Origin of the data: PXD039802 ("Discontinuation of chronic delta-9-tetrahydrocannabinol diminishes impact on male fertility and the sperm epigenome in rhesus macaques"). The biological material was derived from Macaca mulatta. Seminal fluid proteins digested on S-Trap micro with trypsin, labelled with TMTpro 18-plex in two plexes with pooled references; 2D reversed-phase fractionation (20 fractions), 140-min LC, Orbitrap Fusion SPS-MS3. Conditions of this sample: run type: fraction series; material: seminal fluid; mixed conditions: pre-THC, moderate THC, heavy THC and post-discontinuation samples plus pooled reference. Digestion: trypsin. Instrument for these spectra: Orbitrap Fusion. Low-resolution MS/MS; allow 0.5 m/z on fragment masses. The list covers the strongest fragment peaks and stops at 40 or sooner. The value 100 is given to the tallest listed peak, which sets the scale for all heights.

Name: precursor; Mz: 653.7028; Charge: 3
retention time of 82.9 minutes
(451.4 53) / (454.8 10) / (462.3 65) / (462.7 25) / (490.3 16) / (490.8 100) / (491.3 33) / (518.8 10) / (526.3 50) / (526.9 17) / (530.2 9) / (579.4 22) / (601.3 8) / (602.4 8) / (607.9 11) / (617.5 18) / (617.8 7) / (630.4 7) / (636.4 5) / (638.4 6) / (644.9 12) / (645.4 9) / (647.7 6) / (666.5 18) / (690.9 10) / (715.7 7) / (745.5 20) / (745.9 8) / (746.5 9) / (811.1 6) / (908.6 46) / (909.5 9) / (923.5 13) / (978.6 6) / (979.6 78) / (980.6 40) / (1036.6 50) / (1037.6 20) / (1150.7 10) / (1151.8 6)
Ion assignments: y1 451.4; y2 579.4; y3 666.5; y5 923.5; y5(2+) 462.3; y7(2+) 526.3; y8(2+) 607.9; b4 745.5; b5 908.6; b5(2+) 454.8; b6 979.6; b6(2+) 490.3; b7 1036.6; b7(2+) 518.8; b10(2+) 690.9; b9-H2O(2+) 638.4; b11-H2O(2+) 745.9; b5+i 909.5; b7+i 1037.6
First choice: [+304.2071]-LLDVYAGPC[+57.0215]SQK[+304.2071] [99%]
Error: +3.7 ppm
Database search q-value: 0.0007
Neutral mass: 1958.087 Da
Peptide ends: one end was not made by the enzyme
Order not shown by the fragments: L1-V4, P8-C9